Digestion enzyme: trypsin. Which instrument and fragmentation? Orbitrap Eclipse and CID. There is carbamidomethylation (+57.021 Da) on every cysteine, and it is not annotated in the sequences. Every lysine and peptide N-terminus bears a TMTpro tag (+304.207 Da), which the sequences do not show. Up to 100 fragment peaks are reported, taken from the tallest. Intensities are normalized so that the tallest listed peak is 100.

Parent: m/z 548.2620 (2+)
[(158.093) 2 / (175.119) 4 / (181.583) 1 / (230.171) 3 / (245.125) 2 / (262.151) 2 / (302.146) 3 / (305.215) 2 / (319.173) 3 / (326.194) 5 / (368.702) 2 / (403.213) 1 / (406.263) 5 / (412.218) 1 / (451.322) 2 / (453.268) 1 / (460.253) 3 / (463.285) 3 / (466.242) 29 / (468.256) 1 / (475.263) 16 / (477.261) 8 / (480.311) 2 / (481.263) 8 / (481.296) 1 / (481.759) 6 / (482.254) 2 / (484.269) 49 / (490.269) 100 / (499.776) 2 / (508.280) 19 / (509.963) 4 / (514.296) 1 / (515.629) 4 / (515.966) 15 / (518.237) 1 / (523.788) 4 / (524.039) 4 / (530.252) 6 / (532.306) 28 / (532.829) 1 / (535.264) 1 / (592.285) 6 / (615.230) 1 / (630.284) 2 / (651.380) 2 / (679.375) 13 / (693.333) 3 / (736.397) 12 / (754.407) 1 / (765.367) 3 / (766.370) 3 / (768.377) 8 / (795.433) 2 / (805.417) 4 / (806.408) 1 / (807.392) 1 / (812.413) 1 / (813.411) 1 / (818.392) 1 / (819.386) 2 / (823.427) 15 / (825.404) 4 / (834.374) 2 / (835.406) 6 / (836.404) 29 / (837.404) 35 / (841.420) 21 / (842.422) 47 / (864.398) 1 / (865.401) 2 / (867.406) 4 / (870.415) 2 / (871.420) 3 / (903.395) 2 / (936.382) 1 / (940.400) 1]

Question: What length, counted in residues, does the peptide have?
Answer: 7 residues long.

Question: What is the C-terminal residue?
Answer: The residue is arginine (R).

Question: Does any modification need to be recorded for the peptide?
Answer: Yes. To be listed: phosphorylation on S3.

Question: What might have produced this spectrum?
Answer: TGS[Phospho]FGSR, probability 99%

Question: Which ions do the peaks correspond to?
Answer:
175.119: y1 +R
262.151: y2 +S
319.173: y3 +G
466.242: y4 +F
406.263: b1 +T
463.285: b2 +G
630.284: b3 +S[Phospho]
834.374: b5 +FG
158.093: y1-NH3
245.125: y2-NH3
302.146: y3-NH3
535.264: y5-H3PO4
615.230: y5-H2O
592.285: y6-H3PO4
532.306: b3-H3PO4
679.375: b4-H3PO4
736.397: b5-H3PO4
823.427: b6-H3PO4
903.395: b6-H2O
305.215: cleaved tag

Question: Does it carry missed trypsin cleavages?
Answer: None present.